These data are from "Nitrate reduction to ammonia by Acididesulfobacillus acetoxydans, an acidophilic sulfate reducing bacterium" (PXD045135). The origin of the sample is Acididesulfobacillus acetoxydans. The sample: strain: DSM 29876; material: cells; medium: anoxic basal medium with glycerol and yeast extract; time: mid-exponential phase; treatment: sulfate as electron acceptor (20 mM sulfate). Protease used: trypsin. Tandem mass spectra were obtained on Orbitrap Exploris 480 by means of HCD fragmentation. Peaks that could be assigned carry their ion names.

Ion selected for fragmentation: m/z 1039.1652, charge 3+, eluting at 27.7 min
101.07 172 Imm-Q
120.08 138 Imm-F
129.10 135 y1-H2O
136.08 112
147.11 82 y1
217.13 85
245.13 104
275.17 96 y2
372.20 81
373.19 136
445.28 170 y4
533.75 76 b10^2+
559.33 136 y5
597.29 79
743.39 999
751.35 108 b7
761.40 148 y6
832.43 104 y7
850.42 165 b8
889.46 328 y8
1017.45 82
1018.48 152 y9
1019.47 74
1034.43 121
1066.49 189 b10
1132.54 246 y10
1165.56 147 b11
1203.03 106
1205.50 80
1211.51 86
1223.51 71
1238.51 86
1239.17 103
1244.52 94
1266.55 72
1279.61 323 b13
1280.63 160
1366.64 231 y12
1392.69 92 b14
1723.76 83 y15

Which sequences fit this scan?
ATFKDGMVTDVGGINDQSFNEGAW[+15.9949]NGLQK
Confidence in the match: strong, 90%

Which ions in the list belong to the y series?
y1, y2, y4, y5, y6, y7, y8, y9, y10, y12 and y15.

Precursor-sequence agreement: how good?
Against the calculated m/z of 1039.1524, the error is +12.3 ppm.